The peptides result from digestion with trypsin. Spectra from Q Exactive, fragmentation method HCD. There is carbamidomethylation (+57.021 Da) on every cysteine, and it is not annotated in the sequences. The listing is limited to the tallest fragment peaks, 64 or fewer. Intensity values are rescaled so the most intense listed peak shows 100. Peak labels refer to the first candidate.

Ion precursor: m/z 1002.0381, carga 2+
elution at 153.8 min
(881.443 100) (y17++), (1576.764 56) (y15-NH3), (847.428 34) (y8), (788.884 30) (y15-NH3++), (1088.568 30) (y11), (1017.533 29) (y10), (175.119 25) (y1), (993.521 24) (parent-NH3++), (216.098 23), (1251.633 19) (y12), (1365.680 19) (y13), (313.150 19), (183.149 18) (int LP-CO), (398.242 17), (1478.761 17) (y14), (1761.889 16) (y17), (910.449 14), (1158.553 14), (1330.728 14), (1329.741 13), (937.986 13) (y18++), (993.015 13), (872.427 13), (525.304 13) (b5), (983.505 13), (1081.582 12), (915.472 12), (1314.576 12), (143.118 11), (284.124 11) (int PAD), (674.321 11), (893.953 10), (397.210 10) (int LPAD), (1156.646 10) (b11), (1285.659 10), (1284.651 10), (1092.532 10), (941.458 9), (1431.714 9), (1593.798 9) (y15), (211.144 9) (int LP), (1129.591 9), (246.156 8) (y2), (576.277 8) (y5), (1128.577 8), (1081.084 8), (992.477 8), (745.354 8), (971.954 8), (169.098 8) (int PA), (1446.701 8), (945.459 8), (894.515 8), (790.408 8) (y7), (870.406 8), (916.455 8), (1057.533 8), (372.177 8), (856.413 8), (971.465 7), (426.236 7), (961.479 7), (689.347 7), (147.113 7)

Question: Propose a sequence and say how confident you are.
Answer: KLPADLNYAGIGTLSNEAR (prob. 99%)